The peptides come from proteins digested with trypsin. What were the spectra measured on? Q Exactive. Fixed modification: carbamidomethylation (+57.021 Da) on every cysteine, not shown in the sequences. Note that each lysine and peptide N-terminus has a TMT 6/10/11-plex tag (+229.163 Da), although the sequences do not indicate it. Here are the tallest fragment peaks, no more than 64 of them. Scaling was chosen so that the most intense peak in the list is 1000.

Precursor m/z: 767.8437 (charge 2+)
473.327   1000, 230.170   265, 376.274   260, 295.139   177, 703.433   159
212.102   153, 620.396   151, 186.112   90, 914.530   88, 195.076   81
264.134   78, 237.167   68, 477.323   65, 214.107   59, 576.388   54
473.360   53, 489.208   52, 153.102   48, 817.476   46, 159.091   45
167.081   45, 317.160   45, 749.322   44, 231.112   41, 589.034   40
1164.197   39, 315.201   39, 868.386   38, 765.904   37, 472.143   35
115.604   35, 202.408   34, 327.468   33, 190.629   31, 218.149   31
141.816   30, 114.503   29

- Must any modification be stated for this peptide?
  Yes. Modification entry: phosphorylation on Y1, oxidation on M2 and phosphorylation on S3.

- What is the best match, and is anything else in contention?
  Y(ph)M(ox)S(ph)QFPK
Estimated confidence: almost certain, 99%

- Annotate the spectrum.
  * 376.274 = y1+
* 473.327 = y2+
* 620.396 = y3+
* 817.476 = y5-H3PO4+
* 230.170 = intact tag

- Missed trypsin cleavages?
  It has none.

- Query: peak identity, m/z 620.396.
  Peak at m/z 620.396, assigned y3+: the last 3 residues (FPK), charge 1+.

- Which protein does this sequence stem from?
  Polypeptide N-acetylgalactosaminyltransferase 5 (GALNT5, Q7Z7M9), residues 550 to 556.